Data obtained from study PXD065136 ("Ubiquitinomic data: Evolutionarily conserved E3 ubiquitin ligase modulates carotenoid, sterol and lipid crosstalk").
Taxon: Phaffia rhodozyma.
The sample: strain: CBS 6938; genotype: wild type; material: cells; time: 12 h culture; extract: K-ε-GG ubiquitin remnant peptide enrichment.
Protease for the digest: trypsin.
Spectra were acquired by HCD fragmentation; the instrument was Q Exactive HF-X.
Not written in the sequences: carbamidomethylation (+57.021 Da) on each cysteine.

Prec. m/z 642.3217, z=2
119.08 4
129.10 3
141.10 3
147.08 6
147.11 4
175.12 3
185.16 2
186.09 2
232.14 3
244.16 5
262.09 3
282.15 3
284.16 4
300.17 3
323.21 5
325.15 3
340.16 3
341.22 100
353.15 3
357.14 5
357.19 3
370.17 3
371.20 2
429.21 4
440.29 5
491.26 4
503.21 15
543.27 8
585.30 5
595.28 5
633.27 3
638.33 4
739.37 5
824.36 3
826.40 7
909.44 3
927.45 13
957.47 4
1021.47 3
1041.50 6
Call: K(+114.04)NTSTFSTAGR
Confidence in the match: 99%
PTMs: a diglycine remnant of ubiquitin on K1; Precursor error: +1.8 ppm; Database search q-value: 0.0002; Protein's organism: Phaffia rhodozyma
Labelled peaks:
927.45: y9
826.40: y8
1041.50: y10
739.37: y7
491.26: y5
638.33: y6
175.12: y1
232.14: y2
909.44: y9-H2O
340.16: b2-NH3
357.19: b2